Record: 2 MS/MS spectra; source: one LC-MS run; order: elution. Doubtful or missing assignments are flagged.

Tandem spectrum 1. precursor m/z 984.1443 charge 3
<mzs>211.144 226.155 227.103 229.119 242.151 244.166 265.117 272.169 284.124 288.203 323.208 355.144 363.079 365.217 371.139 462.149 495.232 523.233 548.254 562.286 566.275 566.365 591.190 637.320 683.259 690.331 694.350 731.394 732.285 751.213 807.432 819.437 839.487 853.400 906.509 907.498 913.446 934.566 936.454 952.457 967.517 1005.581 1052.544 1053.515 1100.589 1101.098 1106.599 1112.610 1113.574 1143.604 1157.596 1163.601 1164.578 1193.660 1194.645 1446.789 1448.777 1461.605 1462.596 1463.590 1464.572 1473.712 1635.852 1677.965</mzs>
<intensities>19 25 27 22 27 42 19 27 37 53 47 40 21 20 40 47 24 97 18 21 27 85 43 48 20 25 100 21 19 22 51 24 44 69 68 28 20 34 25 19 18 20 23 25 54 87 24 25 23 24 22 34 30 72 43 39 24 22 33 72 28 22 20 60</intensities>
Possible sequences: {"(ac)-C(cam)C(cam)VEC(cam)PPC(cam)PAPPVAGPSVFLFPPKPK": 0.40}
Annotated peaks: y2+ at 244.166; y5+ at 566.365; y16+ at 1677.965; y16++ at 839.487; y21++ at 1100.589; b2+ at 363.079; b3+ at 462.149; b4+ at 591.190; b5+ at 751.213; y2-H2O+ at 226.155; y21++ iso1 at 1101.098

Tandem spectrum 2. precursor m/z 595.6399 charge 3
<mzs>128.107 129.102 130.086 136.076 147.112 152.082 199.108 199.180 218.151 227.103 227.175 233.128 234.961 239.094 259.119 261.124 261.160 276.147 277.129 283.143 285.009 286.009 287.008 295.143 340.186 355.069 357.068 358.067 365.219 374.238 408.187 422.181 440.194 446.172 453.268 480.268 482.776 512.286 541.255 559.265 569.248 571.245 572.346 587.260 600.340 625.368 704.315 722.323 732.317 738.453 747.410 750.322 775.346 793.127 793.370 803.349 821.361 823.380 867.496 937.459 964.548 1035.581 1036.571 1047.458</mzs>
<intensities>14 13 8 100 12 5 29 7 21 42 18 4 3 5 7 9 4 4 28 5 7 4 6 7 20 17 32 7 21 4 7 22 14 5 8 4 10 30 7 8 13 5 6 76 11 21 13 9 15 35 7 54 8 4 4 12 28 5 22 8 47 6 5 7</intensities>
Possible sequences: {"(ac)-HPYFYAPELLFFAK": 0.85}
Mods: acetylation on the N-terminus | Error: +0.3 ppm | Bonds covered: 12 of 13
Annotated peaks: y1+ at 147.112; y2+ at 218.151; y3+ at 365.219; y4+ at 512.286; y5+ at 625.368; y6+ at 738.453; y7+ at 867.496; y8+ at 964.548; y8++ at 482.776; y9+ at 1035.581; b2+ at 277.129; b3+ at 440.194; b4+ at 587.260; b5+ at 750.322; b6+ at 821.361; b8+ at 1047.458; y1-H2O+ at 129.102; y1-NH3+ at 130.086; b2-H2O+ at 259.119; b3-H2O+ at 422.181; b4-H2O+ at 569.248; b5-H2O+ at 732.317; b6-H2O+ at 803.349; a1+ at 152.082; a4+ at 559.265; a6+ at 793.370; PE-CO internal at 199.108; LL-CO internal at 199.180; PE internal at 227.103; LL internal at 227.175; PY-CO internal at 233.128; PY internal at 261.124; LF internal at 261.160; FF internal at 295.143; PEL internal at 340.186; PELL internal at 453.268; PELLF internal at 600.340; PELLFF internal at 747.410; imm(Y) at 136.076

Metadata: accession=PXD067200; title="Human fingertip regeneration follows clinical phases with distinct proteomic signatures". The sample derives from Homo sapiens. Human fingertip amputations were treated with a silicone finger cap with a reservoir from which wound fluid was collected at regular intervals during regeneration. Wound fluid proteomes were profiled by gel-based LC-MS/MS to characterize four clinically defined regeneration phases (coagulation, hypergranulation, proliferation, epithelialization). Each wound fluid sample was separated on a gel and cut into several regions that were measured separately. Recorded for this sample: material: wound fluid; clinical group: fingertip amputation wound; treatment: silicone finger cap. Digestion of the proteins employed trypsin. MS/MS acquired on Q Exactive HF.